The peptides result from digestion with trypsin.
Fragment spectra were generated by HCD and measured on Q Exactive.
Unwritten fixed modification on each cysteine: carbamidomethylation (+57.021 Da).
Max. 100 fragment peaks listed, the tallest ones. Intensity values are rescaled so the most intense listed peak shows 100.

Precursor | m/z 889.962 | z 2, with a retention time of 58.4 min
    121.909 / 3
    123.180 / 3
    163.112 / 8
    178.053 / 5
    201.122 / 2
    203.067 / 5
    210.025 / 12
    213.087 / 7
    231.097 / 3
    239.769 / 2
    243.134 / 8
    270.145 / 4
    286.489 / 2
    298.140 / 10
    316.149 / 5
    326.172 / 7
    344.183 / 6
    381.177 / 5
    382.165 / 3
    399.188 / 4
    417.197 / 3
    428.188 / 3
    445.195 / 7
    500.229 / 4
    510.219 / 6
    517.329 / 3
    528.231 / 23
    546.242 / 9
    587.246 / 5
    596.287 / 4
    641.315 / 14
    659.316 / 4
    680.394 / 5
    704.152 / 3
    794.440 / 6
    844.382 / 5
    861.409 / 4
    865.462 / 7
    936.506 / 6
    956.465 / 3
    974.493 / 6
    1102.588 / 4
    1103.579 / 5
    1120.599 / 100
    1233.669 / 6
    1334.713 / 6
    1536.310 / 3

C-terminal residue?
Lysine, i.e. K.

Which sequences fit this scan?
N[+0.9840]SLETLPSAANYGSLLK
Estimated probability: 98%

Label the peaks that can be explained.
201.122  internal SL
203.067  b_2
213.087  internal ET-H2O
231.097  internal ET
243.134  internal LE
298.140  b_3-H2O
316.149  b_3
417.197  a_4
445.195  b_4
517.329  y_5
528.231  b_5-H2O
546.242  b_5
641.315  b_6-H2O
659.316  b_6
680.394  y_6
794.440  y_7
865.462  y_8
936.506  y_9
1102.588  y_11-H2O
1103.579  y_11-NH3
1120.599  y_11
1233.669  y_12
1334.713  y_13

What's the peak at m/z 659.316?
Ion: b_6. m/z: 659.316. Corresponds to the first 6 residues (NSLETL), charge 1+.

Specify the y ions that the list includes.
y5, y6, y7, y8, y9, y11, y12 and y13.